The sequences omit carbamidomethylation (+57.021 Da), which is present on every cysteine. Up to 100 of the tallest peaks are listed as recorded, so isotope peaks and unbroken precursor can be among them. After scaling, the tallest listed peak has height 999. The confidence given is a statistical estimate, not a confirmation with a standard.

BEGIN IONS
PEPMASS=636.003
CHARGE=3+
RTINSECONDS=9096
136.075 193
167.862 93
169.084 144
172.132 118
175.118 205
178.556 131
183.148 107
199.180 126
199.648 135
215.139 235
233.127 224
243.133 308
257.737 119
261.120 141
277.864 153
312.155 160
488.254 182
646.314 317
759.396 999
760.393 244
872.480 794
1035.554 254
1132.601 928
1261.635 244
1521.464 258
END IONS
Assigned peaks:
* 175.118 = y1 +R
* 646.314 = y5
* 759.396 = y6 +L
* 872.480 = y7 +I
* 1132.601 = y9 +PY
* 243.133 = b2 +IE
* 215.139 = a2
* 136.075 = imm Y
* 760.393 = y6 isotope
Putative peptide: IEISSMIPYILENLDR
Reliability: fairly high
PTMs: none; Theoretical neutral mass: 1904.9918 Da; Cleavages seen: 6 of 15; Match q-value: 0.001; Precursor neutral mass: 1904.987 Da

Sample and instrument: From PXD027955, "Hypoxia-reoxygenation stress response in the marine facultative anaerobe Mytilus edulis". The specimen is from Mytilus edulis. Recorded for this sample: material: digestive gland mitochondria; extract: phosphoprotein enrichment; treatment: normoxic control. Digestion of the proteins employed trypsin. MS/MS acquired on Q Exactive.